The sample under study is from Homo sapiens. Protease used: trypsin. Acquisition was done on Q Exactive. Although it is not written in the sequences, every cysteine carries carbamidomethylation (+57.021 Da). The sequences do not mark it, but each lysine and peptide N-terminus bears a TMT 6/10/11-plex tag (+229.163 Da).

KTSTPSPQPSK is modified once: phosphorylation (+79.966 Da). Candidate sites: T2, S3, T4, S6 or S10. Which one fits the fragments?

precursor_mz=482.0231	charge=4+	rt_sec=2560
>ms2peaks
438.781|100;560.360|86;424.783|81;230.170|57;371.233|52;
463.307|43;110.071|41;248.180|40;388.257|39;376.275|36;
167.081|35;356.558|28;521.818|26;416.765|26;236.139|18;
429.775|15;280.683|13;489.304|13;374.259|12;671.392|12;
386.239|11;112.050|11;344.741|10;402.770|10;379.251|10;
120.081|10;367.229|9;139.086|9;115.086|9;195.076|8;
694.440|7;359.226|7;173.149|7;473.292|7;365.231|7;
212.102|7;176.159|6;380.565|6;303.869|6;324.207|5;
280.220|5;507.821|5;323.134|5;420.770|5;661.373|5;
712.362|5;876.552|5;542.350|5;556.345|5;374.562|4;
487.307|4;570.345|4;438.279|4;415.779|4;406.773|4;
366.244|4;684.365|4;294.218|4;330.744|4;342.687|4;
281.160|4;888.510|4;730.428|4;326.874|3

Answer: S6 (KTSTPS(+79.97)PQPSK). The site that agrees with b4++ at 438.781, b5++ at 487.307 and b4 at 876.552 is S6 and not T4. Judged by b3++ at 388.257, b4++ at 438.781 and b4 at 876.552, the fit is to S6 and not to S3. For b2++ at 344.741, b3++ at 388.257 and b4++ at 438.781, S6 gives a match and placement on T2 gives none.

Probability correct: 0.95
Peak assignments: b4++ 438.781, y3 560.360, intact tag 230.170, y2 463.307, b3++ 388.257, y1 376.275, b6-H3PO4++ 521.818, b4-H2O++ 429.775, y3++ 280.683, y4-NH3 671.392, b2++ 344.741, b3-H2O++ 379.251, b4 876.552, y3-H2O 542.350, b5++ 487.307, b7-H3PO4++ 570.345, b1++ 294.218